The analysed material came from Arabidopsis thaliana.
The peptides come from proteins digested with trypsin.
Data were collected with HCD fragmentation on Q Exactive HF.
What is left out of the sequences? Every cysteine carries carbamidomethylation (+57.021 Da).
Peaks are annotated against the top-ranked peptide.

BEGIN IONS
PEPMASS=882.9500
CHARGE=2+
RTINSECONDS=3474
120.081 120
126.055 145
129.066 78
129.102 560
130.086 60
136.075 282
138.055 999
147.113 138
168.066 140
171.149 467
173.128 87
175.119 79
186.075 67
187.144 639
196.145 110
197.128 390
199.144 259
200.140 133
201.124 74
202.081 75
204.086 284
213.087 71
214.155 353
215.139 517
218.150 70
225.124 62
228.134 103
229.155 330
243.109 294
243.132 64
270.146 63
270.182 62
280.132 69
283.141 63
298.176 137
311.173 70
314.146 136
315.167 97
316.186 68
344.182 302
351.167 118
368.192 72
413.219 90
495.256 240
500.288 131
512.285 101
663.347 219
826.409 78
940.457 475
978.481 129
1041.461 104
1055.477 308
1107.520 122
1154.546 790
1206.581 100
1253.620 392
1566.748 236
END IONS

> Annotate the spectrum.
y3 +PDL (344.182) | y4 +R (500.288) | y5 +Y (663.347) | y6 +Y (826.409) | y7 +N (940.457) | y8 +D (1055.477) | y9 +V (1154.546) | y10 +V (1253.620) | y13 +ANQ (1566.748) | b2 +VV (199.144) | b3 +A (270.182) | b5 +NQ (512.285) | b5-NH3 (495.256) | a2 (171.149) | int ANQ (314.146) | int VANQ (413.219) | imm(Y) (136.075)

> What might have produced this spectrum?
VVANQVVDNYYRPDL, 0.99

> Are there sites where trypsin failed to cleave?
There are none.

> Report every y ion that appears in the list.
y3, y4, y5, y6, y7, y8, y9, y10 and y13.